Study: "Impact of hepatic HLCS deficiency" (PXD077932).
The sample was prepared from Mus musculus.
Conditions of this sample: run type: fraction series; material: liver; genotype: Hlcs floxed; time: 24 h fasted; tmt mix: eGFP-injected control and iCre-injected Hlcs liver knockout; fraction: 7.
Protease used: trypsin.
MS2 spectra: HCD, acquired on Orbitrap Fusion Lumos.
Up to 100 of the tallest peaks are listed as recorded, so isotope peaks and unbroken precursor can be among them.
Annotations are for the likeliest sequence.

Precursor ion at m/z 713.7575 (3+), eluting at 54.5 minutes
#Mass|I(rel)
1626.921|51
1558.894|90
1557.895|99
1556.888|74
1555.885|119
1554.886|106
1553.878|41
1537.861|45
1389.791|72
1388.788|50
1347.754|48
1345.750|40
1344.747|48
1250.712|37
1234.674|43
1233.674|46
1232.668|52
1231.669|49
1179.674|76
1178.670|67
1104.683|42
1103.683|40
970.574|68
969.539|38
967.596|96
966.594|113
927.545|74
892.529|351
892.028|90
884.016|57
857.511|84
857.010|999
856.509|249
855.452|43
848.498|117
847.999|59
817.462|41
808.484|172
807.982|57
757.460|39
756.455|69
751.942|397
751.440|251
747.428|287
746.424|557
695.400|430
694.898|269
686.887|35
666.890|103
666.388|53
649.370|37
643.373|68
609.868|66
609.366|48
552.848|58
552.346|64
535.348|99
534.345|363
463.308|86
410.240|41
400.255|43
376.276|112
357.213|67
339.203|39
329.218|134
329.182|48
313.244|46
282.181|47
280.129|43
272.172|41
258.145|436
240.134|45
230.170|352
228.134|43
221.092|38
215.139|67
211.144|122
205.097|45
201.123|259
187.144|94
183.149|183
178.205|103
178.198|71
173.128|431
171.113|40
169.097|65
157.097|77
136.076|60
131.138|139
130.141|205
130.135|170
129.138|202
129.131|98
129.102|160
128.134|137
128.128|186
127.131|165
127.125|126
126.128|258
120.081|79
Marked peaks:
ion	m/z
reporter	126.128
reporter	127.125
reporter	127.131
reporter	128.128
reporter	128.134
reporter	129.131
reporter	129.138
reporter	130.135
reporter	130.141
reporter	131.138
a2	173.128
b2	201.123
GVA internal	228.134
whole tag	230.170
b3-H2O	240.134
b3	258.145
APL internal	282.181
a4	329.218
b4-H2O	339.203
b4	357.213
y1	376.276
b5-H2O	410.240
y2	463.308
y3	534.345
y3 isotope	535.348
y6^2+	552.346
y6^2+ isotope	552.848
y7^2+	609.366
y7^2+ isotope	609.868
GNNK(tmt) internal	643.373
y4	649.370
y8^2+	666.388
y9^2+	694.898
y9^2+ isotope	695.400
y5	746.424
y5 isotope	747.428
y10^2+	751.440
y10^2+ isotope	751.942
y11^2+	807.982
y12-NH3^2+	847.999
y12-NH3^2+ isotope	848.498
y12^2+	856.509
y13^2+	892.028
y6	1103.683
y6 isotope	1104.683
y9	1388.788
y9 isotope	1389.791
Leading candidate: SLGVAPLLGNNK(tmt)PDASK(tmt)
How sure: almost certain, 99%
Elemental formula: C89[13C]8H165N23[15N]2O28
Calculated monoisotopic mass: 2138.2465 Da
Mass error: +1.9 ppm
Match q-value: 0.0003
Neutral mass: 2138.251 Da
Residues the ladder does not order: S1-L2